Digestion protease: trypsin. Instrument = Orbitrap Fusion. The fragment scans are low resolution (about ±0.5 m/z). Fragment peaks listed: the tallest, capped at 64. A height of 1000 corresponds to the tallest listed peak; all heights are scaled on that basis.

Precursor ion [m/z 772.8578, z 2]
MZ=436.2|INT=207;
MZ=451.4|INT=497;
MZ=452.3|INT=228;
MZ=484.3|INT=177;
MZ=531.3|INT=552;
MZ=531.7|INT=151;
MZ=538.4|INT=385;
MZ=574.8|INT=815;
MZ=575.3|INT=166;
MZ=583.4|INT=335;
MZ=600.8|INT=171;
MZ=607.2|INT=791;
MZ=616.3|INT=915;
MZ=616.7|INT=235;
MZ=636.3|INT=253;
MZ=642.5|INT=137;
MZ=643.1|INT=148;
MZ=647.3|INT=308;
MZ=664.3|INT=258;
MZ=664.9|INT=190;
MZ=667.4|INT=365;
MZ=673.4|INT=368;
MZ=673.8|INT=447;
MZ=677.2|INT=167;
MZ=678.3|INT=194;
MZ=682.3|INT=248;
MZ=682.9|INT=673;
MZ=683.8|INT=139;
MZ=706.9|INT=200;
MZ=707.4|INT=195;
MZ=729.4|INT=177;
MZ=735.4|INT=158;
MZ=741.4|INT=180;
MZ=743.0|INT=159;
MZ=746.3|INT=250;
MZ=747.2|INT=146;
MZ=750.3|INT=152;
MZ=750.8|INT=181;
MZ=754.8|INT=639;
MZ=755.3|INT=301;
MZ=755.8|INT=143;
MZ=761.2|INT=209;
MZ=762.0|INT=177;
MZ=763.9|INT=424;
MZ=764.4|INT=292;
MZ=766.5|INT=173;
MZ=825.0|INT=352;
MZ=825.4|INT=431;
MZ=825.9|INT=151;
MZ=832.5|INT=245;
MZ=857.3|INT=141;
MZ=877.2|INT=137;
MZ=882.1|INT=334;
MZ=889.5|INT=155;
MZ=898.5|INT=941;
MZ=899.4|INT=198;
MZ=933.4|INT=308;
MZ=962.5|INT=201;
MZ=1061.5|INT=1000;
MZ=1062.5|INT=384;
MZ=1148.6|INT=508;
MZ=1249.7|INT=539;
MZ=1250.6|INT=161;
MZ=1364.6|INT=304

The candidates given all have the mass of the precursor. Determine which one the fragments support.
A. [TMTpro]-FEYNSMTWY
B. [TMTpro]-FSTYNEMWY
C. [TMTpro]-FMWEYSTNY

C
Number of matched b and y ions: 1 for A, 1 for B and 9 for C.

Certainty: 0.99
Fragment ions: 484.3 y4, 583.4 b2, 647.3 y5, 741.4 a3, 763.9 precursor-H2O++, 898.5 b4, 899.4 b4 13C, 962.5 y7, 1061.5 b5, 1062.5 b5 13C, 1148.6 b6, 1249.7 b7, 1250.6 b7 13C